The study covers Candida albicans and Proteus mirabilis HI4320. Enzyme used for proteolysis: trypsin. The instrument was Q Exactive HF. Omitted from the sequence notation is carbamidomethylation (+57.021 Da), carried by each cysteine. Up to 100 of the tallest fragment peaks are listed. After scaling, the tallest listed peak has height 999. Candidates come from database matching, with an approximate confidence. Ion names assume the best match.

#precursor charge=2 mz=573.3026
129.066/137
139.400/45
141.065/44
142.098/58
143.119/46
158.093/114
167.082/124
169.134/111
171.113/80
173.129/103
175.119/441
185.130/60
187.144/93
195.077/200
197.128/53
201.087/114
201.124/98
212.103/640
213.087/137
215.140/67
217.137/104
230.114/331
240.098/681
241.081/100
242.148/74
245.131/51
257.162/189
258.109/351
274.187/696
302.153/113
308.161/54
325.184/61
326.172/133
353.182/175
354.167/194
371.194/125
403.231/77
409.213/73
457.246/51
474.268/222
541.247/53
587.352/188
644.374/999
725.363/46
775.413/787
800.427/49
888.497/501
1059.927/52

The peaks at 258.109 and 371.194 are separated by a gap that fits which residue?
The step is 113.085; leucine or isoleucine (L/I) has residue mass 113.084 and matches it.

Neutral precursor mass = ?
1144.591 Da. Working: subtract the proton mass 1.00728 from the m/z, then multiply by 2.

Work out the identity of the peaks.
143.119 [int(GL-CO)], 158.093 [y_1-NH3], 171.113 [int(GL)], 175.119 [y_1], 185.130 [int(LA)], 201.087 [int(AE)], 217.137 [int(IM-CO)], 230.114 [a_2], 240.098 [b_2-H2O], 241.081 [b_2-NH3], 242.148 [int(GLA)], 245.131 [int(IM)], 257.162 [y_2-NH3], 258.109 [b_2], 274.187 [y_2], 302.153 [int(IMG)], 353.182 [b_3-H2O], 354.167 [b_3-NH3], 371.194 [b_3], 403.231 [y_3], 474.268 [y_4], 541.247 [b_5-H2O], 587.352 [y_5], 644.374 [y_6], 725.363 [b_7-H2O], 775.413 [y_7], 888.497 [y_8]

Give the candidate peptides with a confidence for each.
{"QEIMGLAEVR": "confident, 99%"}

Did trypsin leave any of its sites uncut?
None were missed.